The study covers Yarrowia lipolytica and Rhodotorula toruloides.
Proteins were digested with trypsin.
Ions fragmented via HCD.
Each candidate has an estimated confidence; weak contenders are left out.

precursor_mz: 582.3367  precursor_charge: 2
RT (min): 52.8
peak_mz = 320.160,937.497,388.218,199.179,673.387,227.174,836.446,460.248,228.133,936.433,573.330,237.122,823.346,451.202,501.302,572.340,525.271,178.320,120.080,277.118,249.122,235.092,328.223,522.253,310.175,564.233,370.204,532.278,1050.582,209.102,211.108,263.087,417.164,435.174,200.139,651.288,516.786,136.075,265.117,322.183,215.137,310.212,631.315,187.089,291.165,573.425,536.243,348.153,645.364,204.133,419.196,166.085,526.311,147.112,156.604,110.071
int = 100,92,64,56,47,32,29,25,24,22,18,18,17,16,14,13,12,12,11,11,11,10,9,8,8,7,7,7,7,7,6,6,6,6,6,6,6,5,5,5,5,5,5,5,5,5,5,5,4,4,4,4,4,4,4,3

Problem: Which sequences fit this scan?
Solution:
* LLTYTALPSGK (confident)

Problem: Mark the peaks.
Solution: 136.075 = immonium Y | 147.112 = y1 | 199.179 = a2 | 204.133 = y2 | 215.137 = int(LT) | 227.174 = b2 | 237.122 = int(TY-CO) | 265.117 = int(TY) | 291.165 = y3 | 310.212 = b3-H2O | 328.223 = b3 | 370.204 = y4-H2O | 388.218 = y4 | 460.248 = y9-H2O++ | 501.302 = y5 | 516.786 = y10-H2O++ | 572.340 = y6 | 573.330 = p-H2O++ | 645.364 = b6-H2O | 673.387 = y7 | 836.446 = y8 | 937.497 = y9 | 1050.582 = y10

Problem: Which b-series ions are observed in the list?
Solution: b2 and b3.